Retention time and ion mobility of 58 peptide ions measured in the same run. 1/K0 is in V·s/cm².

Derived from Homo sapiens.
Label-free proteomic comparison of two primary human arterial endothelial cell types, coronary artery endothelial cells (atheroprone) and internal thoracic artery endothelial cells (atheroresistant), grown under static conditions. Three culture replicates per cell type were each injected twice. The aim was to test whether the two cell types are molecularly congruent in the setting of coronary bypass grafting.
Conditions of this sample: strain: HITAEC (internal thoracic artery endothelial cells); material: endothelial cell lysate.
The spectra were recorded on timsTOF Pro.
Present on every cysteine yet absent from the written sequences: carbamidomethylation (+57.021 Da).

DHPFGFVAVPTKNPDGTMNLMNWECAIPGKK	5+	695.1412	36.2	1.032
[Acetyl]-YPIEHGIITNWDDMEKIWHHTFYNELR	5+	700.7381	44.2	0.957
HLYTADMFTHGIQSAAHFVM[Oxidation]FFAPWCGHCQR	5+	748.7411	45.0	0.981
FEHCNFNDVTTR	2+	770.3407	14.1	1.034
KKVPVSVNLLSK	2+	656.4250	16.1	1.005
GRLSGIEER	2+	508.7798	9.2	0.888
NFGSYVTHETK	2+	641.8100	13.0	0.990
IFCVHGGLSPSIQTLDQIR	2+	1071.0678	31.3	1.236
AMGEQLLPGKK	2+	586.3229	14.7	0.941
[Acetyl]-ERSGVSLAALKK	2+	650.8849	16.6	0.982
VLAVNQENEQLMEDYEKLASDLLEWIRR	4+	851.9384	47.2	1.058
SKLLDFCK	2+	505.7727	17.0	0.864
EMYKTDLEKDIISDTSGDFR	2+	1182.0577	28.7	1.266
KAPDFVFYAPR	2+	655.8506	24.7	0.983
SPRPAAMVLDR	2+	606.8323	15.1	0.930
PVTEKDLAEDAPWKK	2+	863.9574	19.3	1.133
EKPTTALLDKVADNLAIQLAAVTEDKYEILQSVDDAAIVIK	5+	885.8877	46.9	1.126
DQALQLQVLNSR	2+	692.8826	25.4	1.012
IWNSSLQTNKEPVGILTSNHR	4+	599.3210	23.5	0.925
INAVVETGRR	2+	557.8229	9.4	0.916
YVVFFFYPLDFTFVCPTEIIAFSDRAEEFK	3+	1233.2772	47.3	1.274
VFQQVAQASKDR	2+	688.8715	10.9	1.037
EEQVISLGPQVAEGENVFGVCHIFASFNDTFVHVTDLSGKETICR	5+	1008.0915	45.9	1.177
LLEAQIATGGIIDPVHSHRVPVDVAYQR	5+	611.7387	28.8	0.953
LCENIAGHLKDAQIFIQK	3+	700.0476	27.5	0.984
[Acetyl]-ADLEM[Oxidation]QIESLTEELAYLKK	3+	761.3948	41.3	1.014
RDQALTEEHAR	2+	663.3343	6.8	0.943
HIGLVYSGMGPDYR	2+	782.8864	22.4	1.081
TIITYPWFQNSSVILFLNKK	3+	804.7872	43.5	1.048
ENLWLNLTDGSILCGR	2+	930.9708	40.5	1.148
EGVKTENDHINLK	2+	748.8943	10.2	1.018
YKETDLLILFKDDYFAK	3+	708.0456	38.0	0.981
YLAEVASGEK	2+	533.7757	12.5	0.856
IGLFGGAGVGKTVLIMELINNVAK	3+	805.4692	46.8	1.089
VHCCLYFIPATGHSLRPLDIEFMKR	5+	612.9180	32.3	0.903
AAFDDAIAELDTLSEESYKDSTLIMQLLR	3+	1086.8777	47.3	1.124
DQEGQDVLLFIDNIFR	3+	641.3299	47.4	0.919
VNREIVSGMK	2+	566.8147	10.6	0.919
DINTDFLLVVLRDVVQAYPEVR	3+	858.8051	47.6	1.076
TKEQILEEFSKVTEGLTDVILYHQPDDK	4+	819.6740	46.4	1.040
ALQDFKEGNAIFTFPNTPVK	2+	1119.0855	32.4	1.275
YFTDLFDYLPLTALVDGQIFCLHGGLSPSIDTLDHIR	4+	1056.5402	47.2	1.189
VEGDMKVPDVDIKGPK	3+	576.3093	19.4	0.894
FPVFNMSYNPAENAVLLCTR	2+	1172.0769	40.1	1.264
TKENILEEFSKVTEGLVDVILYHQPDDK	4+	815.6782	47.1	1.044
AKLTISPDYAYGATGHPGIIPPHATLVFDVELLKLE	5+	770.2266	40.9	1.035
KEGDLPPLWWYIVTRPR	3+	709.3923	39.7	0.992
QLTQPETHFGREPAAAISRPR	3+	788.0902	16.0	1.074
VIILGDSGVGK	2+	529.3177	20.3	0.895
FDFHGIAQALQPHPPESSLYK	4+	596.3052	33.5	0.906
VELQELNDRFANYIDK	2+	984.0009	29.8	1.192
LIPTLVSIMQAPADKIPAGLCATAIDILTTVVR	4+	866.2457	47.4	1.122
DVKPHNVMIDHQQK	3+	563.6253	9.1	0.879
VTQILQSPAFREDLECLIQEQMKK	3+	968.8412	39.9	1.153
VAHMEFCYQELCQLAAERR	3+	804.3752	30.2	1.026
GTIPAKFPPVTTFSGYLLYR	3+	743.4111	38.2	1.049
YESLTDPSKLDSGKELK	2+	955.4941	17.4	1.151
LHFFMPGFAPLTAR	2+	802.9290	36.7	1.085